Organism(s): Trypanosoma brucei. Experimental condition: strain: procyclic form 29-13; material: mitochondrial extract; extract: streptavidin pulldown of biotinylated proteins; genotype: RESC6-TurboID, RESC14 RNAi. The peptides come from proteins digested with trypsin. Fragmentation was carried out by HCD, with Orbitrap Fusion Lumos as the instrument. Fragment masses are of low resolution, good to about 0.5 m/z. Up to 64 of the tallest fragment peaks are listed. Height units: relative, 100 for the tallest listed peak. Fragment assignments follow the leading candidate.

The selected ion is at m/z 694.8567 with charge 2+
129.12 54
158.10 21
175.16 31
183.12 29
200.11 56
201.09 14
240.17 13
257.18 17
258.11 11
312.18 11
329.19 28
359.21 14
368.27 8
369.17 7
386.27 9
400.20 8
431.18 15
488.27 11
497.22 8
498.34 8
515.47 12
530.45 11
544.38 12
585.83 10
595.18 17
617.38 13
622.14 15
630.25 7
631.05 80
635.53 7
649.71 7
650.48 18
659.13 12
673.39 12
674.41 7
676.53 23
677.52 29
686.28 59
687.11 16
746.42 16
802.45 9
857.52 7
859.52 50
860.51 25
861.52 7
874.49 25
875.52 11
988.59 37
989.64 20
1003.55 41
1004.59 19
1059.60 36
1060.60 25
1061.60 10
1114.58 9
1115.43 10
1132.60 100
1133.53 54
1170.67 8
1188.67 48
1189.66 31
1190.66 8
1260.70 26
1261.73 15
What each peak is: [(175.16, "y1 +R"), (359.21, "y3 +LA"), (488.27, "y4 +E"), (617.38, "y5 +E"), (746.42, "y6 +E"), (874.49, "y7 +Q"), (1003.55, "y8 +E"), (1132.60, "y9 +E"), (1260.70, "y10 +K"), (631.05, "y10(2+)"), (257.18, "b2 +KK"), (386.27, "b3 +E"), (515.47, "b4 +E"), (158.10, "y1-17"), (857.52, "y7-17"), (1114.58, "y9-18"), (240.17, "b2-17"), (368.27, "b3-18"), (497.22, "b4-18"), (686.28, "p-18(2+)"), (875.52, "y7 M+1"), (1004.59, "y8 M+1"), (1133.53, "y9 M+1"), (1261.73, "y10 M+1")]
Peptide matches:
* KKEEQEEELAR 0.99
Elemental formula: C57H97N17O23
Matched intensity: 45%
Organism: Trypanosoma brucei